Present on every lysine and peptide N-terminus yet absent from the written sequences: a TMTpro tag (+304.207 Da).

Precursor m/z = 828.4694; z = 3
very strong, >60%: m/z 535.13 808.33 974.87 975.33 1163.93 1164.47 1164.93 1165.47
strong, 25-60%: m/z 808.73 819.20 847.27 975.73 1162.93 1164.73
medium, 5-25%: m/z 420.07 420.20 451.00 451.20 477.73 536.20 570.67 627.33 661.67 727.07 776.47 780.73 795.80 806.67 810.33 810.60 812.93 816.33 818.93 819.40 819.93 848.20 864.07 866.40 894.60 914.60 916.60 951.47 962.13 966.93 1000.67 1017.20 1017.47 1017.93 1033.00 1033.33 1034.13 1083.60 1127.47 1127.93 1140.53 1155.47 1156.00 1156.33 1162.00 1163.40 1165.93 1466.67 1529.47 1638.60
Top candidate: DDPSQS(-18.01)TNVLGEAKK [more likely than not, 65%] or DDPSQST(-18.01)NVLGEAKK [less likely, 20%]
Assignments (first sequence): b1+ = 420.20, y1+ = 451.20, y3++ = 477.73, b2+ = 535.13, b2+ isotope = 536.20, y6++ = 627.33, y10++ = 819.20, b5+ = 847.27, b5+ isotope = 848.20, y13++ = 975.33, b14++ = 1017.20, y14++ = 1033.00, y4+ = 1083.60, y5+ = 1140.53, y8+ = 1466.67

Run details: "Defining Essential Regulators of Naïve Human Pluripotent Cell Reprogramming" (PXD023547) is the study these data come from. The sample analysed here came from Homo sapiens. Experimental condition: material: pluripotent stem cell chromatin; extract: anti-PCGF3+5 chromatin immunoprecipitation (RIME). Digestion: trypsin. The instrument in this experiment was Orbitrap Fusion Lumos; ions were fragmented by CID. Low-resolution MS/MS; allow 0.5 m/z on fragment masses.